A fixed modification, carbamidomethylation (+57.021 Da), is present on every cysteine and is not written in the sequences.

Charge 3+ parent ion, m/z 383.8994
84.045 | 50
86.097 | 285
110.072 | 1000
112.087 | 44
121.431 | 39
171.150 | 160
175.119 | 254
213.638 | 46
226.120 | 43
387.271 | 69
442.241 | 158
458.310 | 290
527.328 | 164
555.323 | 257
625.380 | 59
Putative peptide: RLDGIHALVR (99%)
PTMs: none | Calculated mass: 1148.6778 Da | Residues the ladder does not order: R1-G4, L8-V9
Peak assignments: [(175.119, "y1"), (387.271, "y3"), (458.310, "y4"), (442.241, "b4"), (555.323, "b5"), (527.328, "a5"), (86.097, "Imm-L/I"), (110.072, "Imm-H"), (112.087, "Imm-R-NH3")]

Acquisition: Derived from Microbacterium sp. Sample conditions: strain: HG3. The digesting enzyme was trypsin. The data come from Q Exactive HF.